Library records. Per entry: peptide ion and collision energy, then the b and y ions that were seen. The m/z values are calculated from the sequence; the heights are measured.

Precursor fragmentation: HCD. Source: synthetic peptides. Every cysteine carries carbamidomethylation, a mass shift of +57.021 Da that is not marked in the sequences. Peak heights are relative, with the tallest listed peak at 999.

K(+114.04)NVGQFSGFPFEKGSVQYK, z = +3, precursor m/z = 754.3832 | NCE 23
147.113 180 y1
310.176 200 y2
357.188 270 b2
405.229 80 y7(2+)
456.257 490 b3
513.278 60 b4
540.267 50 b9(2+)
591.811 649 y10(2+)
641.337 140 b5
665.346 90 y11(2+)
681.357 290 y6
693.856 110 y12(2+)
737.372 380 y13(2+)
788.405 120 b6
809.452 140 y7
810.906 270 y14(2+)
874.936 120 y15(2+)
875.437 210 b7
903.446 999 y16(2+)
932.458 140 b8
952.981 569 y17(2+)
976.487 120 b17(2+)
1010.002 140 y18(2+)
1079.527 290 b9
1085.563 70 y9
1182.615 340 y10

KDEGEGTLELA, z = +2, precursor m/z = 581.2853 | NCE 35
203.139 639 y2
244.129 80 b2
332.182 20 y3
359.156 40 b7(2+)
373.172 90 b3
430.193 30 b4
480.219 20 b9(2+)
559.236 140 b5
616.257 90 b6
717.305 490 b7
830.389 549 b8
959.432 999 b9
1072.516 30 b10

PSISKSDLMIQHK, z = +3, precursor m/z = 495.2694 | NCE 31
147.113 400 y1
185.092 509 b2
263.161 40 y4(2+)
284.172 509 y2
298.176 80 b3
300.671 40 b6(2+)
328.681 70 y5(2+)
358.185 270 b7(2+)
385.208 130 b4
412.230 200 y3
414.727 130 b8(2+)
480.247 70 b9(2+)
486.253 150 y8(2+)
525.314 539 y4
536.789 60 b10(2+)
550.300 230 y9(2+)
593.816 669 y10(2+)
600.335 140 b6
650.358 519 y11(2+)
656.355 509 y5
669.348 50 b12(2+)
693.874 999 y12(2+)
715.362 140 b7
769.439 190 y6
828.446 110 b8
884.466 130 y7
959.487 100 b9
971.498 370 y8
1072.571 30 b10
1099.593 40 y9
1186.625 100 y10
1200.629 30 b11

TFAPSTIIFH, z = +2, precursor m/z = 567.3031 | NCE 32
249.123 999 b2
320.160 130 b3
407.727 539 y7(2+)
416.229 240 y3
443.245 80 y8(2+)
529.313 50 y4
630.361 70 y5
717.393 250 y6
814.446 799 y7
885.483 519 y8

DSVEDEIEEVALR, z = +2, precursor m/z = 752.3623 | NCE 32
175.119 220 y1
203.066 290 b2
288.203 170 y2
302.135 180 b3
359.240 450 y3
431.177 140 b4
458.309 310 y4
546.204 80 b5
587.351 380 y5
675.247 110 b6
716.394 999 y6
788.331 30 b7
829.478 649 y7
917.373 10 b8
958.520 400 y8
1046.416 10 b9
1073.547 839 y9
1202.590 709 y10
1301.658 40 y11

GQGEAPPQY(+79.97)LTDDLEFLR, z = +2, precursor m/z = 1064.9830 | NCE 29
175.119 20 y1
186.087 20 b2
372.151 10 b4
435.271 20 y3
443.188 10 b5
564.314 10 y4
677.398 40 y5
792.425 30 y6
795.366 60 y12(2+)
843.892 999 y13(2+)
879.411 60 y14(2+)
907.452 20 y7
1008.500 30 y8
1121.584 30 y9
1364.613 20 y10
1589.725 50 y12
1686.777 60 y13

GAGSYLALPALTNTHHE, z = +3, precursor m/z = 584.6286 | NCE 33
129.066 230 b2
148.060 70 y1
186.087 90 b3
262.117 10 y4(2+)
273.119 70 b4
285.119 120 y2
369.662 20 y6(2+)
422.178 80 y3
426.204 40 y7(2+)
436.183 30 b5
461.723 40 y8(2+)
510.249 999 y9(2+)
523.226 50 y4
549.267 20 b6
566.791 140 y10(2+)
602.309 110 y11(2+)
620.304 30 b7
637.269 100 y5
658.852 30 y12(2+)
738.317 250 y6
851.401 160 y7
922.438 130 y8
1019.490 689 y9
1132.575 40 y10
1203.612 50 y11